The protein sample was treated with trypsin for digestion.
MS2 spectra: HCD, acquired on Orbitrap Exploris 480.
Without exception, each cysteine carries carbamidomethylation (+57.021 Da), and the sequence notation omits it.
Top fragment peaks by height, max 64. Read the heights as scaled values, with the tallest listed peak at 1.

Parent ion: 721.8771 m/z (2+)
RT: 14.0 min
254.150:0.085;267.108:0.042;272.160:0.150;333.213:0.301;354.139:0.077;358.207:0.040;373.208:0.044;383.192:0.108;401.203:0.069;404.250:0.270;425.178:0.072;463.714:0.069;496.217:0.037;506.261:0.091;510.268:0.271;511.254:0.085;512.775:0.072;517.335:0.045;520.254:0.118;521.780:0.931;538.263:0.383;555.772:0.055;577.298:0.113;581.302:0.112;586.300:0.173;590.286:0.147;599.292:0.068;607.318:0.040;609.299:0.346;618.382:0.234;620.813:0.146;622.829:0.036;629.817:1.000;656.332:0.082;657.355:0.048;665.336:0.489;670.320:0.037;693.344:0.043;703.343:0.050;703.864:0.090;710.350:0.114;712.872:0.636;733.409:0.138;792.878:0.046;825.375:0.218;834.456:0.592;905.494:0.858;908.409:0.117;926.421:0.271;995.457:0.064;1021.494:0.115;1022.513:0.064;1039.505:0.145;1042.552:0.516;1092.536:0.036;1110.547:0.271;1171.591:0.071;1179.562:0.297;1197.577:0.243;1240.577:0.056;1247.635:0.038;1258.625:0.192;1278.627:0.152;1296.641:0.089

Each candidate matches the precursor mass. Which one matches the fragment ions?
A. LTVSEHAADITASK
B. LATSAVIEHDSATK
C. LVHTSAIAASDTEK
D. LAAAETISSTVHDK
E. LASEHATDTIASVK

The answer is LASEHATDTIASVK, option E.

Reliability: near certain, 99%
Fragment assignments:
* 254.150 = b3-H2O
* 267.108 = int(EH)
* 272.160 = b3
* 333.213 = y3
* 354.139 = int(SEH)
* 373.208 = a4
* 383.192 = b4-H2O
* 401.203 = b4
* 404.250 = y4
* 425.178 = int(ASEH)
* 463.714 = b9++
* 510.268 = a5
* 511.254 = b10-H2O++
* 512.775 = y10-H2O++
* 517.335 = y5
* 520.254 = b10++
* 521.780 = y10++
* 538.263 = b5
* 555.772 = b11++
* 577.298 = y11-H2O++
* 581.302 = a6
* 586.300 = y11++
* 590.286 = b12-H2O++
* 599.292 = b12++
* 609.299 = b6
* 618.382 = y6
* 620.813 = y12-H2O++
* 629.817 = y12++
* 656.332 = y13-H2O++
* 665.336 = y13++
* 710.350 = b7
* 712.872 = precursor-H2O++
* 733.409 = y7
* 825.375 = b8
* 834.456 = y8
* 905.494 = y9
* 908.409 = b9-H2O
* 926.421 = b9
* 1021.494 = b10-H2O
* 1039.505 = b10
* 1042.552 = y10
* 1092.536 = b11-H2O
* 1110.547 = b11
* 1171.591 = y11
* 1179.562 = b12-H2O
* 1197.577 = b12
* 1258.625 = y12
* 1278.627 = b13-H2O
* 1296.641 = b13